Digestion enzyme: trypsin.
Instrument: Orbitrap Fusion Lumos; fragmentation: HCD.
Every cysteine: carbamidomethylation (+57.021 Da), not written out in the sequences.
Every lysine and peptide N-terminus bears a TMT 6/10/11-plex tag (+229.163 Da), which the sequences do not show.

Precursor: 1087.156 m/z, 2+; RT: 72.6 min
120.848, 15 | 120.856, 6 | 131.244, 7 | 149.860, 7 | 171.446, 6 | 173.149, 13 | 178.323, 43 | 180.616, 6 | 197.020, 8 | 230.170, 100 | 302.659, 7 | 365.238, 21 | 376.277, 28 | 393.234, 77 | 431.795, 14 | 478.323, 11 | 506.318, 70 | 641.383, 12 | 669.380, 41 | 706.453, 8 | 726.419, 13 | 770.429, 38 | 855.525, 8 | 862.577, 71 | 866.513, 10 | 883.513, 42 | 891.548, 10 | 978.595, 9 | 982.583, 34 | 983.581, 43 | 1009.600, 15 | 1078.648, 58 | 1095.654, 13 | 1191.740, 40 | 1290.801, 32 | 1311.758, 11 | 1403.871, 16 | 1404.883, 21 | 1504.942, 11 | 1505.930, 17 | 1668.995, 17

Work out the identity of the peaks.
  230.170 whole tag
  365.238 a_1
  376.277 y_1
  393.234 b_1
  478.323 a_2
  506.318 b_2
  641.383 a_3
  669.380 b_3
  770.429 b_4
  862.577 y_3
  883.513 b_5
  982.583 b_6
  1078.648 y_5
  1095.654 b_7
  1191.740 y_6
  1290.801 y_7
  1311.758 b_9
  1403.871 y_8
  1404.883 y_8 isotope
  1504.942 y_9
  1668.995 b_10

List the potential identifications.
YLYTLVITDKEK - 99%

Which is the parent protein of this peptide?
Large ribosomal subunit protein eL38 (RPL38, P63173), residues 41 to 52.

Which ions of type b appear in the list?
b1, b2, b3, b4, b5, b6, b7, b9 and b10.

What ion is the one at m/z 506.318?
It is b_2 at m/z 506.318: the first 2 residues (YL), charge 1+.